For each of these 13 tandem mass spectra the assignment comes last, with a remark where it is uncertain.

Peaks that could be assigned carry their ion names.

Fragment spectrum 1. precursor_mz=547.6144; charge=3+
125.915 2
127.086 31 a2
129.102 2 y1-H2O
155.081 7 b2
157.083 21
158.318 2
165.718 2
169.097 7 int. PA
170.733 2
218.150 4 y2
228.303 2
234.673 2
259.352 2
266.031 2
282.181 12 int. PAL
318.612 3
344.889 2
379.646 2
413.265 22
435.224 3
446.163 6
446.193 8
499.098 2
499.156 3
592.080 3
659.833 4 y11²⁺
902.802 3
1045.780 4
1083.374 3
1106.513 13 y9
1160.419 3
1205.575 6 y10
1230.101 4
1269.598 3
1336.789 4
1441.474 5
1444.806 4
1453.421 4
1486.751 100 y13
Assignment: GPPALVFDFSQLEAK with a sodium ion in place of a proton (+21.982 Da) (unlocalised) 40% / another sequence or form 60%

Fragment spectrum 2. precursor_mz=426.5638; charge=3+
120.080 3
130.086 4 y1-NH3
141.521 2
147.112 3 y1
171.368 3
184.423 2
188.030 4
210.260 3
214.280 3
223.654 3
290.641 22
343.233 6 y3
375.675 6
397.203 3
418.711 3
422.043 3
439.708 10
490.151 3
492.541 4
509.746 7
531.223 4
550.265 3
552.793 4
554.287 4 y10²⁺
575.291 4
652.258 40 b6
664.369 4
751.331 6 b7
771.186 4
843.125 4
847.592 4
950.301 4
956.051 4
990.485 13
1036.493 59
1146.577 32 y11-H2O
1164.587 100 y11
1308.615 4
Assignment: LGSQLDVLAPVK with a calcium ion in place of two protons (+37.947 Da) (unlocalised) 90%

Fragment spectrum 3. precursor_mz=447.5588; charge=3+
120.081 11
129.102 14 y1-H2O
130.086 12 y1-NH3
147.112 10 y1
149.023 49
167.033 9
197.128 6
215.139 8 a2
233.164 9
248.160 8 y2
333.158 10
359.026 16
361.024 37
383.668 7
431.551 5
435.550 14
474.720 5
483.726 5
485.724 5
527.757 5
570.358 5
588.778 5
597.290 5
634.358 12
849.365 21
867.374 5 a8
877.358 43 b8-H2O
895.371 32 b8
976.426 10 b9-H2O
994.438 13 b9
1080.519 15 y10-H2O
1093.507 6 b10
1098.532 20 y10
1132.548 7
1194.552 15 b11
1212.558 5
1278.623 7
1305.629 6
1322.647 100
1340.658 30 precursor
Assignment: ELSLTSPEVVTK plus a calcium ion in place of two protons (+37.947 Da), site not determined 40% / another sequence or form 60%

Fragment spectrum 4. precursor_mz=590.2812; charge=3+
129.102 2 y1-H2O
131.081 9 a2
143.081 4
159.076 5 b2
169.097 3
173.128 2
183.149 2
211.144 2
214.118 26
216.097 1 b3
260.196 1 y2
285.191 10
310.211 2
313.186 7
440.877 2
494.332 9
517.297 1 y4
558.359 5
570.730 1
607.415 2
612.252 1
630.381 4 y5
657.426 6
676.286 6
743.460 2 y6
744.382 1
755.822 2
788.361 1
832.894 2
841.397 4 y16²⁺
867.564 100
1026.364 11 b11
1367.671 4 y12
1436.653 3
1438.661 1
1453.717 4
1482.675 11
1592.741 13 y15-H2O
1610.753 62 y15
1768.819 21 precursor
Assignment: SAGADIVGSDDLIEQIK plus a calcium ion in place of two protons (+37.947 Da), site not determined 90%

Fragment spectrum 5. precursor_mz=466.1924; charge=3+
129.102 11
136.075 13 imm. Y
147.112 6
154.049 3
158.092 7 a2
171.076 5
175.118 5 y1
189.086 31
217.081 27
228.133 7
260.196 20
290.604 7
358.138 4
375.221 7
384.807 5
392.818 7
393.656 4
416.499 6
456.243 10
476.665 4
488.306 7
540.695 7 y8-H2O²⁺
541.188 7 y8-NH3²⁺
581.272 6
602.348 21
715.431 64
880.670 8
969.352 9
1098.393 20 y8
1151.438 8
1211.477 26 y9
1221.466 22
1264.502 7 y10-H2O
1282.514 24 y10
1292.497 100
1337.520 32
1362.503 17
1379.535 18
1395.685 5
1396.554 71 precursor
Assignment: NALENYAYNMR + a calcium ion in place of two protons (+37.947 Da) (site open) 40% / another sequence or form 60%

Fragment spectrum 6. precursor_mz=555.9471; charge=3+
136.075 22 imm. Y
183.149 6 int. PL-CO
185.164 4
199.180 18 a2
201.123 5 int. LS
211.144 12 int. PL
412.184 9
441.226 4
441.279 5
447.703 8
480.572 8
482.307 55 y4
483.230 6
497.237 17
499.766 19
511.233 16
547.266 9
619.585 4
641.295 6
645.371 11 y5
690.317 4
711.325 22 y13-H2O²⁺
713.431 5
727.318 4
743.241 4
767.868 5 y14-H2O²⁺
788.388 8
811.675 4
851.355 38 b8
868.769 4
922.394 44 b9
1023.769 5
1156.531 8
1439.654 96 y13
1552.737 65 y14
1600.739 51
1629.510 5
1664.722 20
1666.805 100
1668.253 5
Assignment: ILSQQGGEAVYPLPR and a calcium ion in place of two protons (+37.947 Da), position not fixed by the fragments 40% / another sequence or form 60%

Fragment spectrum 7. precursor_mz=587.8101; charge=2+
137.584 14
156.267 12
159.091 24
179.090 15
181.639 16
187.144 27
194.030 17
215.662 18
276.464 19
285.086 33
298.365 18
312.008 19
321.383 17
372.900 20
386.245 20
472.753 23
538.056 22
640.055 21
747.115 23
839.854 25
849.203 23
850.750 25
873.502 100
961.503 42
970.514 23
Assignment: none found

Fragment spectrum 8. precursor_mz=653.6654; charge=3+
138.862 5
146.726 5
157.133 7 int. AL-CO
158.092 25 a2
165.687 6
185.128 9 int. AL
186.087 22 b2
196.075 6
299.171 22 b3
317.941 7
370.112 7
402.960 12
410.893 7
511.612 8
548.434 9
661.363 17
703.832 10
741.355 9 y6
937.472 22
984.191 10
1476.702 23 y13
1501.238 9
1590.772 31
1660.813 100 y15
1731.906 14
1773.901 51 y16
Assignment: NALAIAVATEYTFPQAEK + a sodium ion in place of a proton (+21.982 Da) (site open) 40% / another sequence or form 60%

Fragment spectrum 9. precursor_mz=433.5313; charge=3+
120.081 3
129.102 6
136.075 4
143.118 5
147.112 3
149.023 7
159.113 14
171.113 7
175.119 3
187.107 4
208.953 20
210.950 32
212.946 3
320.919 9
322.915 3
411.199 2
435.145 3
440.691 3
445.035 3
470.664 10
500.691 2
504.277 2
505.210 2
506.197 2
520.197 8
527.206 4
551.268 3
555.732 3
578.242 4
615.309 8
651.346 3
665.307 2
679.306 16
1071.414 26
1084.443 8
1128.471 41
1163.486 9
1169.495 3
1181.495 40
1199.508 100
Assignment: unknown

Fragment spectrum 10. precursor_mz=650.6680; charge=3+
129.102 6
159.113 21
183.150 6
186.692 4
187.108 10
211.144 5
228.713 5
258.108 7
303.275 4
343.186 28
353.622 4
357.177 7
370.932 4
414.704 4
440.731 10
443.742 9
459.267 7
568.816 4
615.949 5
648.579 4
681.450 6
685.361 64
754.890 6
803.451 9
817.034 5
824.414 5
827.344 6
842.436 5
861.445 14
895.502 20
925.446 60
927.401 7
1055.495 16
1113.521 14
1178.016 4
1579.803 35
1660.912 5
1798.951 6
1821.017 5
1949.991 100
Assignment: not identified

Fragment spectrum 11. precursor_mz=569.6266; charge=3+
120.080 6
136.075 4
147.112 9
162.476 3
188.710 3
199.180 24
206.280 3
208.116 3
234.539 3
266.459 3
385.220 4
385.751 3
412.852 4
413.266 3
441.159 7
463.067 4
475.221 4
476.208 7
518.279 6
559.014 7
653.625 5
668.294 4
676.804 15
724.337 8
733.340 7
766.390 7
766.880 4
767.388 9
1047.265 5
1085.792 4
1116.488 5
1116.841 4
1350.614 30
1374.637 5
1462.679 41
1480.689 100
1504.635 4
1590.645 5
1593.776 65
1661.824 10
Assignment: not identified

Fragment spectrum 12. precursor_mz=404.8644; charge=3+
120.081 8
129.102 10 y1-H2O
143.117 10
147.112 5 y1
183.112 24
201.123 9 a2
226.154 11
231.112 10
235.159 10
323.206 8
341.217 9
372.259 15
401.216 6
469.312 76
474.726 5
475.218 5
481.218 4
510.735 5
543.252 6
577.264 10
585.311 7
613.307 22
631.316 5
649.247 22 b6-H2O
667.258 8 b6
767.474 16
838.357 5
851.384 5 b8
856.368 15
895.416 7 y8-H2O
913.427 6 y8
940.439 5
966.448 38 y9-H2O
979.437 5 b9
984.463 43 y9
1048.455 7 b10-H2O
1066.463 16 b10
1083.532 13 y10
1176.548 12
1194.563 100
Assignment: EVATLDALQSK + a calcium ion in place of two protons (+37.947 Da) (site open) 90%

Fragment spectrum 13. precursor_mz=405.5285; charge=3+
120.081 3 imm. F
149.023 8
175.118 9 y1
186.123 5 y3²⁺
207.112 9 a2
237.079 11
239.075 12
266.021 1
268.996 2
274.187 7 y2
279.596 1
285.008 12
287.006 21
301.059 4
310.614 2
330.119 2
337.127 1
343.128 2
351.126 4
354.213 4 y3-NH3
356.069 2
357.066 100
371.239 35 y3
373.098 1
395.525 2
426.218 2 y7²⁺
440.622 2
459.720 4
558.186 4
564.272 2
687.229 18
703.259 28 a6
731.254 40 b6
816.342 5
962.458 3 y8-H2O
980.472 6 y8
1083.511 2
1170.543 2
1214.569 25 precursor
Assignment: SFEVTELPVR with a calcium ion in place of two protons (+37.947 Da); the site is not settled 90%

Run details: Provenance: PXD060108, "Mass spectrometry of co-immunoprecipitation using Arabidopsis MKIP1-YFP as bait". Sample from Arabidopsis thaliana. Soluble leaf proteins immunoprecipitated with anti-YFP µMACS beads; TCA precipitation, microwave trypsin digestion, optional Phoenix cleanup; nanoAcquity C18 90-min gradient, Q Exactive DDA top12 HCD; MaxQuant. Digested with trypsin. Instrument used: Q Exactive. Fragment m/z values are singly charged equivalents where a charge could be assigned, and as recorded otherwise.